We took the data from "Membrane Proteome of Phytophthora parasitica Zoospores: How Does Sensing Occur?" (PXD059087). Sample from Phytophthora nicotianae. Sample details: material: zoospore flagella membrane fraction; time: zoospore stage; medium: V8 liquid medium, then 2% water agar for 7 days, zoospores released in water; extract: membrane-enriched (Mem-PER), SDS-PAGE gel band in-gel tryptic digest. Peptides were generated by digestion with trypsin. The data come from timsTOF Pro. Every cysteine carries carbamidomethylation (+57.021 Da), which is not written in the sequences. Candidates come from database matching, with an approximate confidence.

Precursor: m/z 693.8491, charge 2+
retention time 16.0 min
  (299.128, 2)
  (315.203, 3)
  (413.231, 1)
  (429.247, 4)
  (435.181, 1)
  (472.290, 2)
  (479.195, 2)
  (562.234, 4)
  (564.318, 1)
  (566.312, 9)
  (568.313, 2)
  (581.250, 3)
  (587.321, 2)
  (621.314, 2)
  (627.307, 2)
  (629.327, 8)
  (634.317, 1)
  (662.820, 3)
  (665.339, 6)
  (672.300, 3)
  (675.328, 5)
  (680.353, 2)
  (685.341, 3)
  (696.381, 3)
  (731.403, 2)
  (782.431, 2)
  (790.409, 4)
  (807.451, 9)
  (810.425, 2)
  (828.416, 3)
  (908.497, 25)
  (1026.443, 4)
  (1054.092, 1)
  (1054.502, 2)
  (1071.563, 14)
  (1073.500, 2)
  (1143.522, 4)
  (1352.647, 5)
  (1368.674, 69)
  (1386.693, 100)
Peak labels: y3 +APK = 315.203, y4 +N = 429.247, y5 +H = 566.312, y7 +LQ = 807.451, y8 +T = 908.497, y9 +Y = 1071.563, y10 2+ +W = 629.327, b3 +EWY = 479.195, b9 = 1143.522, b4-H2O = 562.234, precursor-NH3 2+ = 685.341, precursor = 1386.693
Likeliest peptide: EWYTLQHNAPK
Estimated probability: 99%
Mods: none
Chemical formula: C64H91N17O18
Precursor error: +7.8 ppm
Matched intensity: 58%
Bond coverage: 8 of 10
Observed mass: 1385.684 Da
Stretches of unproven order: L5-Q6, P10-K11